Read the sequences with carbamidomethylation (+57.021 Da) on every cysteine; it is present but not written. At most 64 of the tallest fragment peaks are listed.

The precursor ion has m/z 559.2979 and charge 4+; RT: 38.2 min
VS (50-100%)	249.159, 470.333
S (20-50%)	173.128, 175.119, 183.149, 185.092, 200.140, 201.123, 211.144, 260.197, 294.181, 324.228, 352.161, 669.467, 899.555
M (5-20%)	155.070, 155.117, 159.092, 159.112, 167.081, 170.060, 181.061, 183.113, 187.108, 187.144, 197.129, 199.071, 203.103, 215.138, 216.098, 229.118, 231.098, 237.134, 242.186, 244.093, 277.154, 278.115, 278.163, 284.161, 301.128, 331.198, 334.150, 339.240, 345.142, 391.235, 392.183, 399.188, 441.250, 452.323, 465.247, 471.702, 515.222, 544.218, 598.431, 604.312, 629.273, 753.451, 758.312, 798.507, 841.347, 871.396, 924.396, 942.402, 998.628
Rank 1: YIDVHYNETTVTEAKPLLK, confident, 99%
Modified residues: none
Molecular formula: C102H160N24O32
Calculated monoisotopic mass: 2233.1630 Da
Bond coverage: 10 of 18
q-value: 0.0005
Order taken from the database: Y1-I2, V4-T10, L18-K19
Assigned peaks: 187.14 = y3^2+ | 242.19 = y2-H2O | 249.16 = a2 | 260.20 = y2 | 277.15 = b2 | 324.23 = internal PLL | 339.24 = internal KPL | 345.14 = internal NET | 352.16 = internal DVH | 392.18 = b3 | 452.32 = y4-H2O | 465.25 = internal IDVH | 470.33 = y4 | 515.22 = internal DVHY | 544.22 = internal HYNE | 598.43 = y5 | 669.47 = y6 | 798.51 = y7 | 899.56 = y8 | 998.63 = y9

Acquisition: The digestion used trypsin. Fragmentation technique: HCD.